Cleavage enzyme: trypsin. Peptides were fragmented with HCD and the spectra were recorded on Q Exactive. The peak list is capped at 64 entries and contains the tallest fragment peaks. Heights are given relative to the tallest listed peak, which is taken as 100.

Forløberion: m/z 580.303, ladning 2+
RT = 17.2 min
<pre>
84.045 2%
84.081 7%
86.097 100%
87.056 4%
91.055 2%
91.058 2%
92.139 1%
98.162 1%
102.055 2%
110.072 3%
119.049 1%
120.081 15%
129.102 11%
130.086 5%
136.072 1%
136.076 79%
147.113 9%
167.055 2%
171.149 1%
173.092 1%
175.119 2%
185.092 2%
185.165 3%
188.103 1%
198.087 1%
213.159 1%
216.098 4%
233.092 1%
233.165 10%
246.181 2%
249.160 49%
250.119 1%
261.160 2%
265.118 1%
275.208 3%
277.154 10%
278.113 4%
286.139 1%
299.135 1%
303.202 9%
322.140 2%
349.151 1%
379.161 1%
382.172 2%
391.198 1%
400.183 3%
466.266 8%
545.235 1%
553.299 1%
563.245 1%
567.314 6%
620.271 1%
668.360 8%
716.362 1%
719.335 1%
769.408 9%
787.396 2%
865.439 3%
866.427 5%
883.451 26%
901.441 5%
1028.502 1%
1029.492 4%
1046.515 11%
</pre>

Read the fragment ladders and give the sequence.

Precursor (2+) at m/z 580.303: neutral mass 1158.591 Da.

The y series goes from the C-terminus, and its starting value is water plus a proton (19.018):
y1 147.113: +128.095 = K
y2 246.181: +99.068 = V
y3 303.202: +57.021 = G
y4 466.266: +163.064 = Y
y5 567.314: +101.048 = T
y6 668.360: +101.046 = T
y7 769.408: +101.048 = T
y8 883.451: +114.043 = N
y9 1046.515: +163.064 = Y
From the last y ion to the intact peptide (MH+): 113.08 = L/I

b series, read from the N-terminus, starting from a proton (1.007):
b2 277.154: +276.147 = a gap, perhaps L/I + Y
b3 391.198: +114.044 = N

Match: IYNTTTYGVK, calculated mass 1158.592 Da. Telling L from I takes more than these masses.

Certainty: 99%
Marked peaks: {"y1": 147.113, "y2": 246.181, "y3": 303.202, "y4": 466.266, "y5": 567.314, "y6": 668.360, "y7": 769.408, "y8": 883.451, "y9": 1046.515, "b2": 277.154, "b3": 391.198, "y1-H2O": 129.102, "y1-NH3": 130.086, "y8-H2O": 865.439, "y8-NH3": 866.427, "y9-H2O": 1028.502, "y9-NH3": 1029.492, "a2": 249.160, "internal NT-CO": 188.103, "internal NT-H2O": 198.087, "internal NT": 216.098, "internal YN-CO": 250.119, "internal TY": 265.118, "internal YN": 278.113, "internal TYG": 322.140, "internal YNT": 379.161, "imm K-NH3": 84.081, "imm L/I": 86.097, "imm N": 87.056, "imm Y": 136.076}
Likely also present: FLNAYYDKK, 2+, precursor 581.30. Ions: b2 261.160, y2 275.208, y4 553.299, y5 716.362, y6 787.396, y7 901.441